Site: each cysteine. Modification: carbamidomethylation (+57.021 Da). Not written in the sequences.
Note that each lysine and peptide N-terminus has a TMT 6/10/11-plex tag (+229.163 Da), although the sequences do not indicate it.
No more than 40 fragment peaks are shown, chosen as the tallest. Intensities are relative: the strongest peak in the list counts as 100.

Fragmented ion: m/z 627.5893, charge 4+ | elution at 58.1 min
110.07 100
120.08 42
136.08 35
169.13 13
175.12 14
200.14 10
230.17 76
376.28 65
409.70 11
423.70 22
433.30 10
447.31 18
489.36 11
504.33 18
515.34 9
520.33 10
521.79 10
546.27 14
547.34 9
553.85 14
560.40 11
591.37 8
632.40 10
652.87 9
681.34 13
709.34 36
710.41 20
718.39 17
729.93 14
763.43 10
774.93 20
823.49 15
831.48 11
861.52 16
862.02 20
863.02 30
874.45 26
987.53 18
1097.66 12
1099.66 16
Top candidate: DSNYHLLMSVQESLERK - 0.99
Calculated mass: 2506.3256 Da
Mass error: +1.0 ppm
Matched intensity: 49%
Bonds covered: 7 of 16
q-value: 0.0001
Protein match: Glutamate dehydrogenase 1, mitochondrial (Glud1, P26443)
Location: 461-477
Taxon: Mus musculus
Measured neutral mass: 2506.328 Da
Residues the ladder does not order: D1-N3, S9-R16
Assigned peaks:
mz,ion
110.07,H immonium
136.08,Y immonium
230.17,intact tag
376.28,y1
423.70,b5²⁺
546.27,b3
652.87,y9²⁺
681.34,a4
709.34,b4
718.39,y10²⁺
774.93,y11²⁺
831.48,y12²⁺

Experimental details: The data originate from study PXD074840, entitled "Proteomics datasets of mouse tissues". Taxon: Mus musculus. Sample details: strain: C57BL/6N; sex: male and female mixed in TMT set. The enzyme used for digestion was trypsin. Peptides were fragmented with HCD and the spectra were recorded on Orbitrap Exploris 240.